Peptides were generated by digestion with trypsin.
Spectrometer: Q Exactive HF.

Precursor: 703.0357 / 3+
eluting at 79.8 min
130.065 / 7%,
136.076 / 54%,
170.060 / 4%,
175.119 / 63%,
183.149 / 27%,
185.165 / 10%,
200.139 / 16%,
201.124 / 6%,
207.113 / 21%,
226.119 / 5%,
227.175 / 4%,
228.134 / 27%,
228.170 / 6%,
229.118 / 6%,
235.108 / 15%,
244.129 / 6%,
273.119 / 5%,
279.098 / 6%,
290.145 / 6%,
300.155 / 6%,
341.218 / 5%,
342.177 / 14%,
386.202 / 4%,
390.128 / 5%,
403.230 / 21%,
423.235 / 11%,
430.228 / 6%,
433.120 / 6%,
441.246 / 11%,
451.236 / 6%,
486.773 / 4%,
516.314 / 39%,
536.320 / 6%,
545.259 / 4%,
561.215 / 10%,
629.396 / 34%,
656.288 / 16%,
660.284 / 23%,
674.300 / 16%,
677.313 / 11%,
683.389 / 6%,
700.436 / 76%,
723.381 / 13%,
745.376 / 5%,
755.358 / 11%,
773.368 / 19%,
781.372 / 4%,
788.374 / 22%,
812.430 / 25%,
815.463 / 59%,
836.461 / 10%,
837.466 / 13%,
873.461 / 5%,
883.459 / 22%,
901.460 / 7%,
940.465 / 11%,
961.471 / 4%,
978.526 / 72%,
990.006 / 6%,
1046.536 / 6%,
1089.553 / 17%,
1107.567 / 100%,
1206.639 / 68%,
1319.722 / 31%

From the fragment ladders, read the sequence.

With a charge of 3+, the precursor at m/z 703.0357 amounts to 2106.085 Da as a neutral molecule.

Reading the y ions from the C-terminus, with water plus a proton (19.018) as the start:
y1 175.119: +156.101 = R
y2 290.145: +115.026 = D
y3 403.230: +113.085 = L/I
y4 516.314: +113.084 = L/I
y5 629.396: +113.082 = L/I
y6 700.436: +71.040 = A
y7 815.463: +115.027 = D
y8 978.526: +163.063 = Y
y9 1107.567: +129.041 = E
y10 1206.639: +99.072 = V
y11 1319.722: +113.083 = L/I
From the final y ion to the full peptide (MH+): 787.37 = a gap, left open

From a start of one proton (1.007), the b ions read from the N-terminal end:
b2 228.170: +227.163 = possibly K + V
b4 430.228: +202.058 = possibly A + M, or D + S
b5 545.259: +115.031 = D
b6 660.284: +115.025 = D
b7 788.374: +128.090 = K
b8 901.460: +113.086 = L/I

Combined: (227.163 Da)(202.058 Da)DDKLVEYDALLLDR. These steps give only the mass of each gap. L stands for leucine or isoleucine, which have the same mass.

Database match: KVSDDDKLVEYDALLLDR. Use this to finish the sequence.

227.163 = KV (calculated 227.163)
202.058 = SD (calculated 202.059)
Its calculated mass is 2106.084 Da, and the precursor gives 2106.085.

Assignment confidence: 99%
Matched peaks:
* 175.12 = y1
* 290.15 = y2
* 403.23 = y3
* 516.31 = y4
* 629.40 = y5
* 700.44 = y6
* 815.46 = y7
* 978.53 = y8
* 1107.57 = y9
* 1206.64 = y10
* 1319.72 = y11
* 940.47 = y16++
* 990.01 = y17++
* 228.17 = b2
* 430.23 = b4
* 545.26 = b5
* 660.28 = b6
* 788.37 = b7
* 901.46 = b8
* 451.24 = b8++
* 273.12 = y2-NH3
* 386.20 = y3-NH3
* 1089.55 = y9-H2O
* 883.46 = b8-H2O
* 201.12 = internal VE-CO
* 227.18 = internal LL
* 229.12 = internal VE
* 244.13 = internal DK
* 279.10 = internal YD
* 300.16 = internal DAL
* 433.12 = internal SDDD
* 136.08 = imm Y